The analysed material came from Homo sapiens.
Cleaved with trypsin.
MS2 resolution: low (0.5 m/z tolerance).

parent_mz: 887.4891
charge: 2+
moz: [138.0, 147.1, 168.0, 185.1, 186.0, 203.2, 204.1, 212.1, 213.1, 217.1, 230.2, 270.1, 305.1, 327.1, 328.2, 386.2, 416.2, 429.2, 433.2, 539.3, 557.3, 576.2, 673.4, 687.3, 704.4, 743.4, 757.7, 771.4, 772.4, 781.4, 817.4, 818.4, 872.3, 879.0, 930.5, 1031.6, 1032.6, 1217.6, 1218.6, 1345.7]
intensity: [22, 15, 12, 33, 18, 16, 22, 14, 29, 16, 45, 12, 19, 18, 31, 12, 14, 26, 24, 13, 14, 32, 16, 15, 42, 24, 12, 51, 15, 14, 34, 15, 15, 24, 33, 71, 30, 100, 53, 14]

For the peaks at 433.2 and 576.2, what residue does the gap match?
The gap amounts to 143.0; the matching residue is glutamate (E) with methylation at residue mass 143.1.

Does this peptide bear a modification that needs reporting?
Yes. To be listed: methylation on E11.

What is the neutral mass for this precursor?
1772.964 Da, the result of (m/z minus 1.00728) times 2.

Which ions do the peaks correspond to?
147.1 (y(1)); 305.1 (y(3)); 433.2 (y(4)); 576.2 (y(5)); 704.4 (y(6)); 817.4 (y(7)); 930.5 (y(8)); 1031.6 (y(9)); 1217.6 (y(10)); 1345.7 (y(11)); 673.4 (y(11)²⁺); 781.4 (y(13)²⁺); 213.1 (b(2)); 328.2 (b(3)); 429.2 (b(4)); 557.3 (b(5)); 743.4 (b(6)); 230.2 (y(2)-H2O); 416.2 (y(4)-NH3); 687.3 (y(6)-NH3); 539.3 (b(5)-H2O); 185.1 (a(2)); 818.4 (y(7) isotope); 1032.6 (y(9) isotope); 1218.6 (y(10) isotope)

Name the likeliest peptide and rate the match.
  VLDTKWTLLQE[Methyl]QGTK	0.90

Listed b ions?
b2, b3, b4, b5 and b6.

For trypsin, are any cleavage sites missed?
Yes: after K5 (1 in all).